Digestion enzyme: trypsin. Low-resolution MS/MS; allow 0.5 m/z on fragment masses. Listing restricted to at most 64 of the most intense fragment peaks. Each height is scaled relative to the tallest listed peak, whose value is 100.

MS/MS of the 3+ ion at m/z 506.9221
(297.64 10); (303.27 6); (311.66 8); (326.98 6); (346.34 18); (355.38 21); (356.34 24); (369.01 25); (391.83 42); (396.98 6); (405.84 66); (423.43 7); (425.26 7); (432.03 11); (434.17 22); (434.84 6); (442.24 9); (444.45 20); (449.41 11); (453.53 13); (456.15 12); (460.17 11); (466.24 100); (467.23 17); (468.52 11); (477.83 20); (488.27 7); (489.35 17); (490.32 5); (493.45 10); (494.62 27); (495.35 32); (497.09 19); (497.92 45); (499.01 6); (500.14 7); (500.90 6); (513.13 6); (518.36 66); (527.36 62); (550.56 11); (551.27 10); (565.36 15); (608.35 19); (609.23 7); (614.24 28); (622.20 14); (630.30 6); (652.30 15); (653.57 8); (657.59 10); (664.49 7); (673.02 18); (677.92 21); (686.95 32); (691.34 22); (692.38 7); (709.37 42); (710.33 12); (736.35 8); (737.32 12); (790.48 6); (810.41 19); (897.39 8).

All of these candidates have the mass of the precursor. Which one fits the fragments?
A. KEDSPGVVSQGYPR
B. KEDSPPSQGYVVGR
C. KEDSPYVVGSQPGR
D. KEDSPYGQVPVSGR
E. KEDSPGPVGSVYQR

(E)
b and y ions with a match: 5 for A, 4 for B, 3 for C, 5 for D and 18 for E.

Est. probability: 99%
Peak assignments: 303.27: y2 | 356.34: b7^2 | 405.84: b8^2 | 425.26: b9-H2O^2 | 434.17: b9^2 | 442.24: b4-H2O | 453.53: y8^2 | 460.17: b4 | 466.24: y3 | 467.23: y3+i | 477.83: b10^2 | 518.36: b11-H2O^2 | 527.36: b11^2 | 565.36: y4 | 614.24: b6 | 652.30: y5 | 673.02: b13^2 | 691.34: y6-H2O | 709.37: y6 | 710.33: y6+i | 810.41: b8